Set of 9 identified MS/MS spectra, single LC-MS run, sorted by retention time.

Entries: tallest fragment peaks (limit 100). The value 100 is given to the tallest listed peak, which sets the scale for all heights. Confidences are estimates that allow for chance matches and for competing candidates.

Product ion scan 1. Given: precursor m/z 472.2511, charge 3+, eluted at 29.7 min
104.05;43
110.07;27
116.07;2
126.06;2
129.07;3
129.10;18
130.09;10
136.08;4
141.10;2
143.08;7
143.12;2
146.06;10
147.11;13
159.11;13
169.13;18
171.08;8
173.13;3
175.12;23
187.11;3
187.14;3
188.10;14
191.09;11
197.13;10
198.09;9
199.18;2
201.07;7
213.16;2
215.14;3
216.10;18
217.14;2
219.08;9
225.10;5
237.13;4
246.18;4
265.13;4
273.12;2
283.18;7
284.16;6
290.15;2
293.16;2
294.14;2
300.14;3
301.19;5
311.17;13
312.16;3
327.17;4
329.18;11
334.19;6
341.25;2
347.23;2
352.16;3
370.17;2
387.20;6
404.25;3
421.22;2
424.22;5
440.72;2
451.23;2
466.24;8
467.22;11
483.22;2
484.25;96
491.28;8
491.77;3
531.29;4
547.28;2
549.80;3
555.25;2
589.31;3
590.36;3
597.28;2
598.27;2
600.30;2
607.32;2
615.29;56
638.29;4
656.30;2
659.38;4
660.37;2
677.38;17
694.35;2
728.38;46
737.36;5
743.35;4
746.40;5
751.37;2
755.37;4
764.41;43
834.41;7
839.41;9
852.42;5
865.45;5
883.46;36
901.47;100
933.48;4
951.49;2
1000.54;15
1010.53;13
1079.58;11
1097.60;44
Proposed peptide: MSVPVHSSVSGTVK (confidence 0.99)
Fragment assignments: 104.05 M immonium; 110.07 H immonium; 129.10 y1-H2O; 130.09 y1-NH3; 147.11 y1; 159.11 int(SV-CO); 169.13 int(VP-CO); 187.11 int(SV); 191.09 a2; 197.13 int(VP); 201.07 b2-H2O; 219.08 b2; 225.10 int(HS); 237.13 int(VH); 246.18 y2; 284.16 int(SVP); 300.14 b3-H2O; 334.19 int(PVH); 347.23 y3; 404.25 y4; 421.22 int(PVHS); 491.28 y5; 491.77 y10-H2O++; 590.36 y6; 607.32 int(PVHSSV); 677.38 y7; 746.40 y8-H2O; 764.41 y8; 883.46 y9-H2O; 901.47 y9; 1000.54 y10; 1079.58 y11-H2O; 1097.60 y11
Probably mixed in: NTLMPPDR (2+, m/z 472.24): 175.12 y1; 216.10 b2; 290.15 y2; 329.18 b3; 387.20 y3; 484.25 y4; 615.29 y5; 728.38 y6

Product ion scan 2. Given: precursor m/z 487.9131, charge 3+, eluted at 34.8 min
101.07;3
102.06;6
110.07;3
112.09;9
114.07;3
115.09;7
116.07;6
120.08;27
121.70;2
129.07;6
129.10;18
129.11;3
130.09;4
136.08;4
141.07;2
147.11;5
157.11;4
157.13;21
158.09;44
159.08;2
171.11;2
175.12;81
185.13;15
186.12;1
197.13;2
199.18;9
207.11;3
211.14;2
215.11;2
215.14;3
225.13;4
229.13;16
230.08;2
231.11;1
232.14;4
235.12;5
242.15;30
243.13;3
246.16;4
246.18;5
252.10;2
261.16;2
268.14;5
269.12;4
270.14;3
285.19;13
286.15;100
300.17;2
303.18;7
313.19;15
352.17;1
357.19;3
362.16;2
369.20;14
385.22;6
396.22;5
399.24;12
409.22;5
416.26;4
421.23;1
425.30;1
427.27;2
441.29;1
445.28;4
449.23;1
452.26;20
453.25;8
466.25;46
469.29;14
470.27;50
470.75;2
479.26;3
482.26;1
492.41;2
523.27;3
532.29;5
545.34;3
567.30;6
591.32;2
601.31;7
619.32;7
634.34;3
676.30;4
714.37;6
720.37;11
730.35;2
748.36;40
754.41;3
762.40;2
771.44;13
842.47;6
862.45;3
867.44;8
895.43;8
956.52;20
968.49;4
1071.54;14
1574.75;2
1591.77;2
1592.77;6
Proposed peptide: RVEFSEFTPHGR (confidence 0.90); else REVFSEFTPHGR (confidence 0.10)
Fragment assignments, taking the likeliest candidate: 102.06 E immonium; 110.07 H immonium; 112.09 R-NH3 immonium; 120.08 F immonium; 129.11 a1; 157.11 y1-H2O; 158.09 y1-NH3; 175.12 y1; 215.11 y2-NH3; 232.14 y2; 352.17 y3-NH3; 369.20 y3; 385.22 b3; 449.23 y4-NH3; 466.25 y4; 532.29 b4; 567.30 y5; 591.32 a5; 601.31 b5-H2O; 619.32 b5; 714.37 y6; 720.37 a6; 730.35 b6-H2O; 748.36 b6; 867.44 a7; 895.43 b7

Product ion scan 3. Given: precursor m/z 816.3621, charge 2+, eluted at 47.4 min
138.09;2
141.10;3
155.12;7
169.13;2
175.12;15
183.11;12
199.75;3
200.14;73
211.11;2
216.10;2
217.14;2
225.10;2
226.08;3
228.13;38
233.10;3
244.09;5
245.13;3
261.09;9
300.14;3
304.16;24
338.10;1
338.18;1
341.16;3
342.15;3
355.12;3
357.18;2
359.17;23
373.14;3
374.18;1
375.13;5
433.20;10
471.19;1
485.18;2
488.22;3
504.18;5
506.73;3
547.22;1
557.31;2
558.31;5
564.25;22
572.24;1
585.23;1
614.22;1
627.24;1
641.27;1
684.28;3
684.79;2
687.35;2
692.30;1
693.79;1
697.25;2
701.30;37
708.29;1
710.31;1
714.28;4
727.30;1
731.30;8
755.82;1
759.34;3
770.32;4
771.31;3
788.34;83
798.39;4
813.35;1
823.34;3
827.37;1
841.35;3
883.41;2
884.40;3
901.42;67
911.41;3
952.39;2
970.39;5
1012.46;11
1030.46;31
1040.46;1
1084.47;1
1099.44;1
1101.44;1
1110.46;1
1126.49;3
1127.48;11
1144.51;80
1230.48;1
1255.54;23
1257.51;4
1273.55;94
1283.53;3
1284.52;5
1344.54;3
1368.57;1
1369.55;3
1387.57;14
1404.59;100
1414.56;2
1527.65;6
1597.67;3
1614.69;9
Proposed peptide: NLMENELSHMEER (confidence 0.99)
Fragment assignments: 175.12 y1; 200.14 a2; 211.11 b2-NH3; 216.10 int(EN-CO); 217.14 int(LM-CO); 225.10 int(SH); 226.08 int(EN-H2O); 228.13 b2; 233.10 int(ME-CO); 244.09 int(EN); 245.13 int(LM); 261.09 int(ME); 304.16 y2; 338.18 int(LSH); 341.16 b3-H2O; 342.15 b3-NH3; 355.12 int(ENE-H2O); 357.18 int(NEL); 359.17 b3; 373.14 int(ENE); 374.18 int(LME); 375.13 int(MEN); 433.20 y3; 471.19 b4-NH3; 485.18 int(SHME); 488.22 b4; 504.18 int(MENE); 506.73 y8-H2O++; 547.22 y4-NH3; 564.25 y4; 585.23 b5-NH3; 684.28 y5-NH3; 693.79 y11-H2O++; 701.30 y5; 714.28 b6-NH3; 731.30 b6; 759.34 y12++; 770.32 y6-H2O; 771.31 y6-NH3; 788.34 y6; 827.37 b7-NH3; 883.41 y7-H2O; 884.40 y7-NH3; 901.42 y7; 1012.46 y8-H2O; 1030.46 y8; 1126.49 y9-H2O; 1127.48 y9-NH3; 1144.51 y9; 1255.54 y10-H2O; 1273.55 y10; 1387.57 y11-NH3; 1404.59 y11

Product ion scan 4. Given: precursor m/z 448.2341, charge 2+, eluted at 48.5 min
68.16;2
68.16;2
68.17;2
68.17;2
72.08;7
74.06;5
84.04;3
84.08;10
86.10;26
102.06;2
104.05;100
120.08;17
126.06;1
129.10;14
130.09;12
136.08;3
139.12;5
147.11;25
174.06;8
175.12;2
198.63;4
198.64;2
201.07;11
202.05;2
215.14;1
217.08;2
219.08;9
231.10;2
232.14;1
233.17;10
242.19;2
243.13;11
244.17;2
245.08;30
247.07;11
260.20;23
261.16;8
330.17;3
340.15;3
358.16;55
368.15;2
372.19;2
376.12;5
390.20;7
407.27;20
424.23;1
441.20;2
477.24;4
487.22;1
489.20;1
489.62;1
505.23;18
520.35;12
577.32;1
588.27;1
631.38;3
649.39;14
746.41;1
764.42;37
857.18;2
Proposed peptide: MDELFIK (confidence 0.99)
Fragment assignments: 84.04 E-H2O immonium; 84.08 K-NH3 immonium; 86.10 L/I immonium; 102.06 E immonium; 104.05 M immonium; 120.08 F immonium; 129.10 y1-H2O; 130.09 y1-NH3; 147.11 y1; 215.14 int(EL-CO); 217.08 int(DE-CO); 219.08 a2; 233.17 int(LF-CO); 242.19 y2-H2O; 243.13 int(EL); 245.08 int(DE); 247.07 b2; 260.20 y2; 261.16 int(LF); 340.15 int(DEL-H2O); 358.16 int(DEL); 372.19 int(ELF-H2O); 376.12 b3; 390.20 int(ELF); 407.27 y3; 489.20 b4; 505.23 int(DELF); 520.35 y4; 631.38 y5-H2O; 649.39 y5; 746.41 y6-H2O; 764.42 y6

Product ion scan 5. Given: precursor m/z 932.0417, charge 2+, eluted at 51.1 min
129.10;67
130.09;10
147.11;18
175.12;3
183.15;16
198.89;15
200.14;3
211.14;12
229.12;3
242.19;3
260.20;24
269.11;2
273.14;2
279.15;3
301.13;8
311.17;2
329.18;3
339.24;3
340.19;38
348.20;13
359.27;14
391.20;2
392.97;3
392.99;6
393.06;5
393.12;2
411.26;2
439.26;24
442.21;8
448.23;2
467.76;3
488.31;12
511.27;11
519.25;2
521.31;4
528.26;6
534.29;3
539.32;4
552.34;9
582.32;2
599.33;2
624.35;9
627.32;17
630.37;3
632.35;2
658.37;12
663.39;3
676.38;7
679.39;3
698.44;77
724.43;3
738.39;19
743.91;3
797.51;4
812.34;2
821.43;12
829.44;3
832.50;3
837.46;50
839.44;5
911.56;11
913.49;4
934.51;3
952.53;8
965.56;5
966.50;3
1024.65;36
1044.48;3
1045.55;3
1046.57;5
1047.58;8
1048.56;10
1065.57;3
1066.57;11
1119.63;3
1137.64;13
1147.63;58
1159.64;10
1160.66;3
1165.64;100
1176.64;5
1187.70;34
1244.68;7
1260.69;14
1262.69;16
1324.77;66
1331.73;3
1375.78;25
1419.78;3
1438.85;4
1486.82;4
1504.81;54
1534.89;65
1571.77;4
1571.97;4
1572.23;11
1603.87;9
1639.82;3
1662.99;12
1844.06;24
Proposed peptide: EAKPIHYINVPIEVLK (confidence 0.99)
Fragment assignments: 130.09 y1-NH3; 147.11 y1; 183.15 int(PI-CO); 200.14 int(AK); 211.14 int(PI); 229.12 int(EV); 242.19 y2-H2O; 260.20 y2; 273.14 int(HY-CO); 301.13 int(HY); 311.17 b3-H2O; 329.18 b3; 339.24 int(KPI); 340.19 int(PIE); 348.20 int(PIH); 359.27 y3; 391.20 int(YIN); 439.26 int(VPIE); 467.76 b8-H2O++; 488.31 y4; 511.27 int(PIHY); 521.31 b5-H2O; 528.26 int(HYIN); 539.32 b5; 552.34 int(PIEVL); 624.35 int(PIHYI); 658.37 b6-H2O; 676.38 b6; 679.39 b12-H2O++; 698.44 y6; 738.39 int(PIHYIN); 743.91 b13-H2O++; 797.51 y7; 821.43 b7-H2O; 839.44 b7; 911.56 y8; 934.51 b8-H2O; 952.53 b8; 1024.65 y9; 1048.56 b9-H2O; 1066.57 b9; 1137.64 a10; 1147.63 b10-H2O; 1165.64 b10; 1187.70 y10; 1244.68 b11-H2O; 1262.69 b11; 1324.77 y11; 1375.78 b12; 1486.82 b13-H2O; 1504.81 b13; 1534.89 y13; 1603.87 b14; 1662.99 y14

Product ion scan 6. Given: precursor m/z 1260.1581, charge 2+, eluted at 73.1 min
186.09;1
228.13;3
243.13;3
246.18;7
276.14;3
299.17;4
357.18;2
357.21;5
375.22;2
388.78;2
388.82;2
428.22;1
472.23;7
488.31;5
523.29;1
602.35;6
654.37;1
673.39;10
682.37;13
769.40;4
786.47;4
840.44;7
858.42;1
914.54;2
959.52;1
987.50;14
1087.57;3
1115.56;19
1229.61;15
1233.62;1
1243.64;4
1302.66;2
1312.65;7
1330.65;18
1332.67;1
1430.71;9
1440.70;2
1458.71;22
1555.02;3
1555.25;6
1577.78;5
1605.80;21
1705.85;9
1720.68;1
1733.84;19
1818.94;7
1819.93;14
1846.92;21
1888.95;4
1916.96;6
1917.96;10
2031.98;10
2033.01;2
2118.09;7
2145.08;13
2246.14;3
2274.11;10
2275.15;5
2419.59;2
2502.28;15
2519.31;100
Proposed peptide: (pyro)-QFGRPISAFQNTQFQLANLEVK (confidence 0.99)
Fragment assignments: 186.09 int(AN); 228.13 int(NL); 243.13 int(LE); 246.18 y2; 276.14 int(FQ); 299.17 int(LAN); 357.18 int(NLE); 357.21 y3-H2O; 375.22 y3; 428.22 int(ANLE); 472.23 b4; 488.31 y4; 602.35 y5; 654.37 a6; 673.39 y6; 682.37 b6; 769.40 b7; 786.47 y7; 840.44 b8; 858.42 b15-H2O++; 914.54 y8; 959.52 a9; 987.50 b9; 1087.57 a10; 1115.56 b10; 1229.61 b11; 1302.66 a12; 1312.65 b12-H2O; 1330.65 b12; 1430.71 a13; 1440.70 b13-H2O; 1458.71 b13; 1577.78 a14; 1605.80 b14; 1705.85 a15; 1733.84 b15; 1819.93 y16-H2O; 1846.92 b16; 1917.96 b17; 2031.98 b18; 2145.08 b19; 2246.14 a20; 2274.11 b20; 2519.31 precursor

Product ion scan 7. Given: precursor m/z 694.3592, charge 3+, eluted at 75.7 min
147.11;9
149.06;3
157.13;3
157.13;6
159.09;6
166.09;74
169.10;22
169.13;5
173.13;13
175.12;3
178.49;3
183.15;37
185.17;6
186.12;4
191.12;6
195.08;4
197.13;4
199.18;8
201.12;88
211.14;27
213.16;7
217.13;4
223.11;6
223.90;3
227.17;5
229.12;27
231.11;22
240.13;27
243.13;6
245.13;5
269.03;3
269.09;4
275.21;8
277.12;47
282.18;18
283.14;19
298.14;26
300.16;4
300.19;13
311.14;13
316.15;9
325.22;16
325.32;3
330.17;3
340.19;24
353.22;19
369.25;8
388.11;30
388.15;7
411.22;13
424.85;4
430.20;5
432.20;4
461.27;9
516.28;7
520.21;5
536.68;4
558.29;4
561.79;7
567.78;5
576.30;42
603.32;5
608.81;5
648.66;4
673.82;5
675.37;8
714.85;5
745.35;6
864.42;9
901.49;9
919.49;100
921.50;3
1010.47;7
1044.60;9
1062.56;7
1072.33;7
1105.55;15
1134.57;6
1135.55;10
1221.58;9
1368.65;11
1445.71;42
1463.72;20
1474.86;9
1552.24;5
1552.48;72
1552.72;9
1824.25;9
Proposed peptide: APALYNDKFNVETLPLEF (confidence 0.90)
Fragment assignments: 166.09 y1; 169.10 b2; 240.13 b3; 277.12 y2-H2O; 282.18 int(PAL); 325.22 a4; 330.17 int(VET); 340.19 int(PLE); 353.22 b4; 516.28 b5; 567.78 b10++; 608.81 b11-NH3++; 745.35 b7; 1134.57 b10; 1445.71 b13-H2O; 1463.72 b13

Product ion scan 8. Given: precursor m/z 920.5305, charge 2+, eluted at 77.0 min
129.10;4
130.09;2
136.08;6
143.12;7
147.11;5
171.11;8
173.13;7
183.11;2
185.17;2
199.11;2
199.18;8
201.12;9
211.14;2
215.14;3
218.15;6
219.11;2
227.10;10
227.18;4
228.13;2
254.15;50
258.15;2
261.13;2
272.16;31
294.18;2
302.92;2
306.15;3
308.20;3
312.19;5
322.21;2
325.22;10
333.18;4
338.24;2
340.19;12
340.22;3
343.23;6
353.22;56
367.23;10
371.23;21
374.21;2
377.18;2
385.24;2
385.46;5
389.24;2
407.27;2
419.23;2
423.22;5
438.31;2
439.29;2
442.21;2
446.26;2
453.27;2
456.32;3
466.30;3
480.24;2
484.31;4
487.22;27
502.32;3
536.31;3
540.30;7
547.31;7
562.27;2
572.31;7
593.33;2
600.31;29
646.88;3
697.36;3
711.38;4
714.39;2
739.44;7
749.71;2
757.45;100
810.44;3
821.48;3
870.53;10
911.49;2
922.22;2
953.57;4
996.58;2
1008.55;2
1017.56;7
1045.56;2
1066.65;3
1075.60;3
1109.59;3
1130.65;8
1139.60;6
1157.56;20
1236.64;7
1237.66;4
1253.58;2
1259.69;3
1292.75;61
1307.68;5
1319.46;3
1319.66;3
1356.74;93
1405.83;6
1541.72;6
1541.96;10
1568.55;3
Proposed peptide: GITVLPEIM(ox)IPLTIDAK (confidence 0.99)
Fragment assignments: 129.10 y1-H2O; 130.09 y1-NH3; 143.12 a2; 147.11 y1; 171.11 b2; 199.11 int(PE-CO); 201.12 y2-NH3; 211.14 int(LP); 215.14 int(IT); 218.15 y2; 227.10 int(PE); 254.15 b3-H2O; 261.13 int(IM(ox)); 272.16 b3; 294.18 int(PLT-H2O); 312.19 int(PLT); 333.18 y3; 340.19 int(LPE); 343.23 a4; 353.22 b4-H2O; 371.23 b4; 374.21 int(IM(ox)I); 446.26 y4; 453.27 int(LPEI); 456.32 a5; 466.30 b5-H2O; 484.31 b5; 487.22 int(PEIM(ox)); 540.30 int(PLTID); 547.31 y5; 600.31 int(PEIM(ox)I); 697.36 int(PEIM(ox)IP); 739.44 y7-H2O; 757.45 y7; 870.53 y8; 953.57 y9-CH4SO; 1017.56 y9; 1066.65 y10-CH4SO; 1130.65 y10; 1259.69 y11; 1292.75 y12-CH4SO; 1356.74 y12; 1405.83 y13-CH4SO

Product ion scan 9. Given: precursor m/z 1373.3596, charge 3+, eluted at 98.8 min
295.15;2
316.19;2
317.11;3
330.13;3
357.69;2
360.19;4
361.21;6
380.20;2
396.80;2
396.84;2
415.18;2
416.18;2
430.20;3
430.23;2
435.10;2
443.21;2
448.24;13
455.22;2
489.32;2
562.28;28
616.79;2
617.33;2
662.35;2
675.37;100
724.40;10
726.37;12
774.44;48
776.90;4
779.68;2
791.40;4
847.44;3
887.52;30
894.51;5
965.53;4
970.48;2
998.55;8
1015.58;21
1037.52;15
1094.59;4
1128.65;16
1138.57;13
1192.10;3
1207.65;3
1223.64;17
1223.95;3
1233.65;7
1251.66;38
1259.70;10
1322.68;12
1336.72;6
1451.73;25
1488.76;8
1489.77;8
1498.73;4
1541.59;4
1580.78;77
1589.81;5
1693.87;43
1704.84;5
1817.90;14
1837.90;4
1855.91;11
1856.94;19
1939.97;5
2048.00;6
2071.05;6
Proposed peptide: EDLPIRPTDTIAEELYTLTENNTNDMLQLVLNSDVK (confidence 0.99)
Fragment assignments: 316.19 int(TLT); 317.11 int(NSD); 330.13 int(AEE); 361.21 y3; 415.18 int(PTDT); 416.18 int(NSDV); 430.20 int(LNSD); 430.23 y4-H2O; 443.21 int(IAEE); 448.24 y4; 455.22 b4; 562.28 y5; 617.33 b11-H2O++; 675.37 y6; 724.40 b6; 726.37 b13++; 774.44 y7; 847.44 b15++; 887.52 y8; 970.48 b17-H2O++; 998.55 y9-NH3; 1015.58 y9; 1037.52 b9; 1128.65 y10; 1138.57 b10; 1233.65 b11-H2O; 1251.66 b11; 1259.70 y11; 1322.68 b12; 1451.73 b13; 1488.76 y13; 1489.77 y13 13C; 1580.78 b14; 1589.81 y14; 1693.87 b15; 1817.90 y16; 1856.94 b16; 1939.97 b17-H2O; 2048.00 y18; 2071.05 b18

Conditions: Sample conditions: organism: Treponema phagedenis; material: cell pellet. Digest: trypsin. Acquisition instrument: Q Exactive.